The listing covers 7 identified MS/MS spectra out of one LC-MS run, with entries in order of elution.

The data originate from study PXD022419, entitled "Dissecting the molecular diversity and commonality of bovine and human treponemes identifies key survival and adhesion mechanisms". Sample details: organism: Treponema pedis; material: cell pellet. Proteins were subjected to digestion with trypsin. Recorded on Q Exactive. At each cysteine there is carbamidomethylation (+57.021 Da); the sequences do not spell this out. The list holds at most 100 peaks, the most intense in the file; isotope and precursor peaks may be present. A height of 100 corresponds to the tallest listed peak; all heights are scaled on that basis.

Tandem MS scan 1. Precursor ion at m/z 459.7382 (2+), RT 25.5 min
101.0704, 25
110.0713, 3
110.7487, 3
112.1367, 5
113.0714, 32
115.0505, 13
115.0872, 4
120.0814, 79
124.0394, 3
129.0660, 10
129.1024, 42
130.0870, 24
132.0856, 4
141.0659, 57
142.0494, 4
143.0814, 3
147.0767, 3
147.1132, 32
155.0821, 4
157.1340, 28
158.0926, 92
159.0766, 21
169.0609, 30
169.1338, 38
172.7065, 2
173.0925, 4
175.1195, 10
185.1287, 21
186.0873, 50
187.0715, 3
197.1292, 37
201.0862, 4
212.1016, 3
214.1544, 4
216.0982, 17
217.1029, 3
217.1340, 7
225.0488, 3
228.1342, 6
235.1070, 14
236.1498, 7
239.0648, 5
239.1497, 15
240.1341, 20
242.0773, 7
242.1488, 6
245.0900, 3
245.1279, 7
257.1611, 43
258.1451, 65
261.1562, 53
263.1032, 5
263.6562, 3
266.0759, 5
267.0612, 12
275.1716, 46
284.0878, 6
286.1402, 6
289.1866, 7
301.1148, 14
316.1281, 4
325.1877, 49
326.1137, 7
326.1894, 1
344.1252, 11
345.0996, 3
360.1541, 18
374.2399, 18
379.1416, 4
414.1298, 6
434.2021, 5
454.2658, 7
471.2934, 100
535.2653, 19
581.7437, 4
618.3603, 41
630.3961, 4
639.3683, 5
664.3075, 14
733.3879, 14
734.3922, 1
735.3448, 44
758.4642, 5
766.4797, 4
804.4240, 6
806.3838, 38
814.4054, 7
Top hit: NADFPVQK (0.99)
Bonds covered: 7 of 7; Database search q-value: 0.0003; Protein: Ion-translocating oxidoreductase complex subunit C (nqrA, S6A3L1)
Ions assigned:
mz,ion
101.0704,immonium Q
120.0814,immonium F
129.1024,y1-18
130.0870,y1-17
147.1132,y1
158.0926,a2
159.0766,int(AD-28)
169.0609,b2-17
169.1338,int(PV-28)
186.0873,b2
187.0715,int(AD)
197.1292,int(PV)
217.1340,int(FP-28)
228.1342,int(VQ)
235.1070,int(DF-28)
236.1498,y4(2+)
245.1279,int(FP)
257.1611,y2-18
258.1451,y2-17
263.1032,int(DF)
275.1716,y2
284.0878,b3-17
301.1148,b3
325.1877,int(PVQ)
326.1894,int(PVQ) 13C
360.1541,int(DFP)
374.2399,y3
454.2658,y4-17
471.2934,y4
618.3603,y5
733.3879,y6
734.3922,y6 13C
804.4240,y7
Likely interfering peptide: IAAELCSR, 2+, precursor 460.24. Ions: y1 175.1195, b2 185.1287, y4 535.2653, y5 664.3075, y6 735.3448, y7 806.3838

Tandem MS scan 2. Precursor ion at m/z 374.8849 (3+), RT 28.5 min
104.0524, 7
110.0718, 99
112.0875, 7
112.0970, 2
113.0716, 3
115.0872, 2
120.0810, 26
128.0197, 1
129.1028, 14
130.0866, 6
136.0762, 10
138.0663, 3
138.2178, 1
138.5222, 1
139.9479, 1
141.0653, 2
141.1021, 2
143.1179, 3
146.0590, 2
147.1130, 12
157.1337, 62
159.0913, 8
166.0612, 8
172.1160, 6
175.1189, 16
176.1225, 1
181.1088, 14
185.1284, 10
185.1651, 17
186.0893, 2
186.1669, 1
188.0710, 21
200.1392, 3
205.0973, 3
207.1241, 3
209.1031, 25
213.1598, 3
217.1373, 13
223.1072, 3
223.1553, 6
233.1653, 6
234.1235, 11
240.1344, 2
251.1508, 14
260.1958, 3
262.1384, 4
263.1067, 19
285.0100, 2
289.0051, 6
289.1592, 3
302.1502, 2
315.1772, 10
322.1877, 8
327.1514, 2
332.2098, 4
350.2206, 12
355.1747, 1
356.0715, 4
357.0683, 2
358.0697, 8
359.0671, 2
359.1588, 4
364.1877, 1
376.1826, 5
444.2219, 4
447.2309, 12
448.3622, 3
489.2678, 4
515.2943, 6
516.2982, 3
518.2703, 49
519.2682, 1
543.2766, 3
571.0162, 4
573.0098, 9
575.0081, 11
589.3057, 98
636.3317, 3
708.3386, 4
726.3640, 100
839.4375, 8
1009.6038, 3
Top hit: ALVLHAAGTNR (0.99)
Bonds covered: 7 of 10; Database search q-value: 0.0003; Protein: Phosphoribosylformylglycinamidine synthetase I (purQ, S5ZQR7)
Ions assigned:
mz,ion
110.0718,immonium H
112.0875,immonium R-17
157.1337,a2
175.1189,y1
176.1225,y1 13C
181.1088,int(HA-28)
185.1284,b2
185.1651,int(LV-28)
186.1669,int(LV-28) 13C
209.1031,int(HA)
213.1598,int(LV)
223.1553,int(LH-28)
251.1508,int(LH)
289.1592,y2
322.1877,int(LHA)
350.2206,int(VLH)
355.1747,y7-17(2+)
447.2309,y4
518.2703,y5
589.3057,y6
726.3640,y7

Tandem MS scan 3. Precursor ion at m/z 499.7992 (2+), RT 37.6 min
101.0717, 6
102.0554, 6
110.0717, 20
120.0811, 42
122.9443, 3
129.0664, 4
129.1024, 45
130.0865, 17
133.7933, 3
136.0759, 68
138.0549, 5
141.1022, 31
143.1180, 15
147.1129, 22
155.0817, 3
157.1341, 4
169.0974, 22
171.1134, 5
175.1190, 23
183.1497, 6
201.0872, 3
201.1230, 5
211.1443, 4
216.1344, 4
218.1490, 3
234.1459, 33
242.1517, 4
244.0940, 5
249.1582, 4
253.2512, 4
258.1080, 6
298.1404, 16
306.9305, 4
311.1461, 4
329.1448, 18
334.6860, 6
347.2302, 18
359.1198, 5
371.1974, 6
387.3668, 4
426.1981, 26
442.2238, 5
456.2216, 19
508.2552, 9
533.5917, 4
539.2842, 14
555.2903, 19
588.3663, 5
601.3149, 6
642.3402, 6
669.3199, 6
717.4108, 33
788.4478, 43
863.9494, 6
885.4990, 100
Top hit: IPAEQILSK (0.99)
Bonds covered: 8 of 8; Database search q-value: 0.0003; Protein: CCS family citrate carrier protein (TPE_0246, S5ZJM0)
Ions assigned:
mz,ion
101.0717,immonium Q
102.0554,immonium E
129.1024,y1-18
130.0865,y1-17
147.1129,y1
183.1497,a2
211.1443,b2
216.1344,y2-18
234.1459,y2
298.1404,int(PAE)
329.1448,int(AEQ)
347.2302,y3
426.1981,int(PAEQ)
539.2842,b5
588.3663,y5
717.4108,y6
788.4478,y7
885.4990,y8

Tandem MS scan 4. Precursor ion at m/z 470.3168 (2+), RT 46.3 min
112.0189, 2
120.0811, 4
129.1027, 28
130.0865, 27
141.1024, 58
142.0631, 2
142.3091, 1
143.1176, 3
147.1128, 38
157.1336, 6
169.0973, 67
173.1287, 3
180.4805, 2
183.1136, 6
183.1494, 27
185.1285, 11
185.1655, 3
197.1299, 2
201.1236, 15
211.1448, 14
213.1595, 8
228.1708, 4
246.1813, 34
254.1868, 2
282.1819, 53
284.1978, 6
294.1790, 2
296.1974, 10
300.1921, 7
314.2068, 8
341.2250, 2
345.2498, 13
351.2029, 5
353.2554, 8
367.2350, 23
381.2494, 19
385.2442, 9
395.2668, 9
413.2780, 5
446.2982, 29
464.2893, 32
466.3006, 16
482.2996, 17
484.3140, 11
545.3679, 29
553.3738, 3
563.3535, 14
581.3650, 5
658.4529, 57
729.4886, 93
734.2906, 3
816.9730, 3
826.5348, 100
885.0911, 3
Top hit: LPALVTVVK (0.99)
Bonds covered: 8 of 8; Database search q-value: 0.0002; Protein: Electron transfer flavoproteinalpha/beta-subunit (TPE_1252, S5ZMC3)
Ions assigned:
mz,ion
129.1027,y1-18
130.0865,y1-17
141.1024,int(PA-28)
147.1128,y1
157.1336,int(AL-28)
169.0973,int(PA)
173.1287,int(VT-28)
183.1136,int(VT-18)
183.1494,a2
185.1285,int(AL)
185.1655,int(LV-28)
201.1236,int(VT)
211.1448,b2
213.1595,int(LV)
228.1708,y2-18
246.1813,y2
254.1868,a3
282.1819,b3
284.1978,int(ALV)
296.1974,int(LVT-18)
300.1921,int(VTV)
314.2068,int(LVT)
345.2498,y3
381.2494,int(PALV)
385.2442,int(ALVT)
395.2668,b4
413.2780,int(LVTV)
446.2982,y4
482.2996,int(PALVT)
545.3679,y5
581.3650,int(PALVTV)
658.4529,y6
729.4886,y7
826.5348,y8

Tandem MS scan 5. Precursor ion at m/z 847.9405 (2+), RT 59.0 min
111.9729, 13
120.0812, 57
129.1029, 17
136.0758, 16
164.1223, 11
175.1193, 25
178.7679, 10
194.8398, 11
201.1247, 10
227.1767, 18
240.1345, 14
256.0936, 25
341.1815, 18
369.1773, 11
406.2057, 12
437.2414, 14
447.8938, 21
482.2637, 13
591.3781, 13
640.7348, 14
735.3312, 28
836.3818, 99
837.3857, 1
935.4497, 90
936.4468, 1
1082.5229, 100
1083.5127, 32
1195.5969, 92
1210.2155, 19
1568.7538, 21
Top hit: EGSLLLFVTGNGTSGSR (0.90)
Bonds covered: 7 of 16; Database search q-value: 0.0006; Protein: TPM domain-containing protein (TPE_0011, S6A7Q8)
Ions assigned:
mz,ion
120.0812,immonium F
175.1193,y1
227.1767,int(LL)
256.0936,b3-18
369.1773,b4-18
406.2057,y4
482.2637,b5-18
735.3312,y8
836.3818,y9
837.3857,y9 13C
935.4497,y10
936.4468,y10 13C
1082.5229,y11
1195.5969,y12

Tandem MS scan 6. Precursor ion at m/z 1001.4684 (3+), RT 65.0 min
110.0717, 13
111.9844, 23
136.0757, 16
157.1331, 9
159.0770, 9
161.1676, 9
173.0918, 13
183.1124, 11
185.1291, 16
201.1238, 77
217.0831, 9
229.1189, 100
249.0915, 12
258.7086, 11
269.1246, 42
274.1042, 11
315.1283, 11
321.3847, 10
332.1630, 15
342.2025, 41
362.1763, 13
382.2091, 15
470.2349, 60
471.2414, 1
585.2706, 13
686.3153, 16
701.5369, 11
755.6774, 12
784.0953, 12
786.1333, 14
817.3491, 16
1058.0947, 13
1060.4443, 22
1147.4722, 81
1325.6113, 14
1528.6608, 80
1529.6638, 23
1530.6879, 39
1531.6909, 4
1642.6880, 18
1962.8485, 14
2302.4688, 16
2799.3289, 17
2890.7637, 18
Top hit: IDIATGDLTM(+15.99)IAENPGNISGWMTDHEGK (0.90)
Bonds covered: 9 of 27; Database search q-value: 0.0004; Protein: Peptidase S9 prolyl oligopeptidase active sitedomain-containing protein (TPE_2272, S6A4T1)
Ions assigned:
mz,ion
110.0717,immonium H
157.1331,int(IA-28)
159.0770,int(TG)
173.0918,int(AT)
185.1291,int(IA)
201.1238,a2
217.0831,int(TD)
229.1189,b2
249.0915,int(TM(+15.99))
269.1246,int(NPG)
274.1042,int(TGD)
315.1283,int(AEN)
332.1630,int(M(+15.99)IA)
342.2025,b3
362.1763,int(LTM(+15.99))
382.2091,int(PGNI)
470.2349,y4
471.2414,y4 13C
585.2706,y5
686.3153,y6
817.3491,y7
1060.4443,y9
1147.4722,y10
1528.6608,y14
1529.6638,y14 13C

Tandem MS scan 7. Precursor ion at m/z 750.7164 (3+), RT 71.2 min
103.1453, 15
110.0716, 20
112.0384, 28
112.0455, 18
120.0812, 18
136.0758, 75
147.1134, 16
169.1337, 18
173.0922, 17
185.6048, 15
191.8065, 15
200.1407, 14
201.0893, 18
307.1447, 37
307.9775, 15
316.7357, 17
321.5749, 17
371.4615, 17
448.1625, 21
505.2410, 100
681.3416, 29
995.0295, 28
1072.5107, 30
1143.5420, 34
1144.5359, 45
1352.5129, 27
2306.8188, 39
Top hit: AEMLVHYVEALVNIYPTCK (0.90)
Bonds covered: 7 of 18; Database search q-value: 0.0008; Protein: DUF4261 domain-containing protein (TPE_1322, S5ZMI9)
Ions assigned:
mz,ion
110.0716,immonium H
136.0758,immonium Y
147.1134,y1
173.0922,a2
201.0893,b2
307.1447,y2
505.2410,y4
681.3416,b6
1072.5107,b9
1143.5420,b10
1144.5359,b10 13C